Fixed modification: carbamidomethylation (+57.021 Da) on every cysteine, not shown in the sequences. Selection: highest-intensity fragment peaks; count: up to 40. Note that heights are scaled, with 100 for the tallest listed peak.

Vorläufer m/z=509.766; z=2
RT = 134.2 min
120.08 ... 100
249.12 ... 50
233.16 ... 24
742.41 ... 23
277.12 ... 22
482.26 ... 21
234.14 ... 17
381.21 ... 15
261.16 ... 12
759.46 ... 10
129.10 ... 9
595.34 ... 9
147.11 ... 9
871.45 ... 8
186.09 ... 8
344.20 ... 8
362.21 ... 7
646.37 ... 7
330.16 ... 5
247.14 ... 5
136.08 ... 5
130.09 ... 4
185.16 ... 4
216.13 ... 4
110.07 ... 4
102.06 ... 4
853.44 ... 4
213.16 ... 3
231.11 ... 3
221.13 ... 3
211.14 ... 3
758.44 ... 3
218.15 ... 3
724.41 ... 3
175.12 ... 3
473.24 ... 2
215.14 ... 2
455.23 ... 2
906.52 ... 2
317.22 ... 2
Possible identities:
#1 FEFLTFSK (confident, 99%)
Monoisotopic mass: 1017.5171 Da
Measured neutral mass: 1017.517 Da
Order not fixed by the main ion series: none
Annotation:
147.11 → y1
234.14 → y2
381.21 → y3
482.26 → y4
595.34 → y5
742.41 → y6
871.45 → y7
277.12 → b2
129.10 → y1-H2O
130.09 → y1-NH3
216.13 → y2-H2O
724.41 → y6-H2O
853.44 → y7-H2O
249.12 → a2
215.14 → int. LT
233.16 → int. FL-CO
261.16 → int. FL
344.20 → int. FLT-H2O
362.21 → int. FLT
102.06 → immonium E
120.08 → immonium F

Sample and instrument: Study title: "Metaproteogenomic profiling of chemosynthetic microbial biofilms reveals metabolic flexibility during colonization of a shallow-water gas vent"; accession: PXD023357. Enzymatic digestion was performed using trypsin.